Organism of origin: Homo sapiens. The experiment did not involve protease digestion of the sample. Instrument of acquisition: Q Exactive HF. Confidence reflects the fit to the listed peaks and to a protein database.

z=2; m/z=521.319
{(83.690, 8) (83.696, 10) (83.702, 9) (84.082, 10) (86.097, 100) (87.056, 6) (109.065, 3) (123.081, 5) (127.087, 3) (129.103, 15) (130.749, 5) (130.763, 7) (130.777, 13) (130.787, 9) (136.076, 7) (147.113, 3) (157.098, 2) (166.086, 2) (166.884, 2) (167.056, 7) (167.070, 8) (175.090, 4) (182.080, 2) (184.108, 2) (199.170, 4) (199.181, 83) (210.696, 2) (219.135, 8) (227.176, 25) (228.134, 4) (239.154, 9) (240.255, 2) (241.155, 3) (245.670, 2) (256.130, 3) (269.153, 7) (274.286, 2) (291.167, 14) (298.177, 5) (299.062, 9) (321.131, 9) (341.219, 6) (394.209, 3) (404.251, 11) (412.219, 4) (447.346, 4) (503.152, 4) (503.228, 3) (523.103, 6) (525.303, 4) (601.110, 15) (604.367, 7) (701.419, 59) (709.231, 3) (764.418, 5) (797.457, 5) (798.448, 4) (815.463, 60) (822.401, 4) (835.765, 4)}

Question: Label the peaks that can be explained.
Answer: 147.113 (y1), 291.167 (y3), 404.251 (y4), 604.367 (y6), 701.419 (y7), 815.463 (y8), 227.176 (b2), 341.219 (b3), 525.303 (b5), 129.103 (y1-18), 797.457 (y8-18), 199.181 (a2), 228.134 (IN internal), 298.177 (PSL internal), 412.219 (INPS internal), 84.082 (imm(K-17)), 86.097 (imm(L/I)), 87.056 (imm(N))

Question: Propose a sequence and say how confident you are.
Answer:
  LINPSLIGSK | 0.99

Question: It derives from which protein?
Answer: Transcription initiation factor TFIID subunit 9 (TAF9, Q16594), residues 213 to 222.

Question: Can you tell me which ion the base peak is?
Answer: m/z 86.097 is identified as imm(L/I), representing the immonium ion of leucine or isoleucine.

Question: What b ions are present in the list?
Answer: b2, b3 and b5.